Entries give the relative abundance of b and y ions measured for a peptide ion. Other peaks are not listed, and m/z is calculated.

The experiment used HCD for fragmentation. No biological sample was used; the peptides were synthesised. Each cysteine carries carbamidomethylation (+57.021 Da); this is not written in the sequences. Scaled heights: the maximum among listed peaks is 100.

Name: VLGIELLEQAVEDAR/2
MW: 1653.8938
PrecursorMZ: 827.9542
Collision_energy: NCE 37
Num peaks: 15
175.119 19 y1
213.160 22 b2
246.156 100 y2
270.181 28 b3
361.183 16 y3
490.226 7 y4
512.308 4 b5
589.294 8 y5
660.331 9 y6
788.390 11 y7
917.432 26 y8
1030.516 23 y9
1143.600 16 y10
1272.643 17 y11
1442.749 9 y13

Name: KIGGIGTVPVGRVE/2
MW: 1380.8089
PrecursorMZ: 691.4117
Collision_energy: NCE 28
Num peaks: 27
148.060 3 y1
242.186 18 b2
247.129 2 y2
299.208 6 b3
356.229 5 b4
403.230 1 y3
460.251 10 y4
469.313 30 b5
526.335 6 b6
559.320 3 y5
568.351 15 b12(2+)
570.822 1 y12(2+)
617.885 17 b13(2+)
627.364 14 y13(2+)
627.382 14 b7
656.373 100 y6
726.451 35 b8
755.441 15 y7
823.504 1 b9
856.489 10 y8
913.510 54 y9
922.572 2 b10
979.594 1 b11
1026.594 7 y10
1083.616 7 y11
1140.637 64 y12
1253.721 19 y13

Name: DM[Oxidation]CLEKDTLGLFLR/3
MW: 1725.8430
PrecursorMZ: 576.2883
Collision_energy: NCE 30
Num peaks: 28
175.119 7 y1
218.139 1 y3(2+)
263.070 13 b2
274.681 2 y4(2+)
288.203 6 y2
359.734 1 y6(2+)
423.100 7 b3
435.271 28 y3
454.678 4 b7(2+)
505.202 9 b8(2+)
531.819 6 y9(2+)
536.184 4 b4
548.355 14 y4
561.744 1 b9(2+)
590.255 1 b10(2+)
596.340 4 y10(2+)
605.377 100 y5
652.882 7 y11(2+)
665.227 5 b5
718.461 18 y6
732.898 33 y12(2+)
819.509 6 y7
908.349 6 b7
934.536 8 y8
1009.396 16 b8
1062.631 2 y9
1179.502 2 b10
1191.673 2 y10

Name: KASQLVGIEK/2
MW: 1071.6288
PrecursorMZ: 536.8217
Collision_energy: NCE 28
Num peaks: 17
147.113 55 y1
200.139 14 b2
276.155 32 y2
287.171 2 b3
389.239 3 y3
415.230 2 b4
446.261 35 y4
528.314 100 b5
545.329 22 y5
627.382 21 b6
658.413 18 y6
684.404 16 b7
786.472 6 y7
797.488 42 b8
873.504 62 y8
926.531 41 b9
944.541 71 y9

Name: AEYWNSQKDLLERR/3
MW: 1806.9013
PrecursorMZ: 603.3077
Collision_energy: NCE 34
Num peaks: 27
166.114 7 y2(2+)
175.119 25 y1
201.087 43 b2
230.635 1 y3(2+)
287.177 1 y4(2+)
331.220 12 y2
343.719 21 y5(2+)
364.150 7 b3
401.233 3 y6(2+)
460.263 2 y3
465.280 11 y7(2+)
504.233 1 b8(2+)
529.309 6 y8(2+)
550.230 2 b4
572.825 34 y9(2+)
573.347 15 y4
629.847 100 y10(2+)
686.431 16 y5
722.886 94 y11(2+)
801.458 2 y6
804.418 80 y12(2+)
868.939 9 y13(2+)
929.553 4 y7
1057.611 1 y8
1122.485 1 b9
1144.643 1 y9
1258.686 1 y10

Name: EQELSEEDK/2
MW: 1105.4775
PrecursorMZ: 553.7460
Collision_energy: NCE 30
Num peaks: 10
147.113 13 y1
258.108 12 b2
262.140 18 y2
304.132 3 y5(2+)
360.674 3 y6(2+)
391.182 11 y3
520.225 18 y4
607.257 100 y5
720.341 47 y6
849.384 56 y7

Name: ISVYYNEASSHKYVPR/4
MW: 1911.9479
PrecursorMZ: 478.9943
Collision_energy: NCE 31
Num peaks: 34
136.589 1 y2(2+)
175.119 12 y1
201.123 31 b2
267.655 1 y4(2+)
272.172 55 y2
296.168 1 y7(3+)
300.192 19 b3
325.179 3 y8(3+)
331.703 5 y5(2+)
348.858 3 y9(3+)
371.240 24 y3
400.232 40 y6(2+)
429.886 2 y11(3+)
443.748 21 y7(2+)
463.255 18 b4
484.241 1 y12(3+)
487.264 88 y8(2+)
522.783 100 y9(2+)
534.303 49 y4
538.595 5 y13(3+)
571.618 1 y14(3+)
587.304 39 y10(2+)
626.318 6 b5
644.326 43 y11(2+)
662.398 27 y5
725.857 37 y12(2+)
740.361 3 b6
807.389 33 y13(2+)
869.404 1 b7
886.489 4 y7
973.521 7 y8
1044.558 3 y9
1173.601 1 y10
1287.644 1 y11

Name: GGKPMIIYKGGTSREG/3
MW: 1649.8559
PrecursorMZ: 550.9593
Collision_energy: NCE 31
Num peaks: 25
115.050 1 b2
243.145 6 b3
340.198 1 b4
396.204 11 y8(2+)
448.215 2 y4
471.238 2 b5
477.736 7 y9(2+)
523.297 1 b10(2+)
534.278 4 y10(2+)
549.263 2 y5
551.807 21 b11(2+)
584.323 10 b6
590.820 9 y11(2+)
606.284 6 y6
656.340 5 y12(2+)
663.306 52 y7
697.407 12 b7
704.866 100 y13(2+)
768.914 1 y14(2+)
791.401 15 y8
797.424 1 y15(2+)
860.470 9 b8
954.464 12 y9
1067.548 5 y10
1180.632 2 y11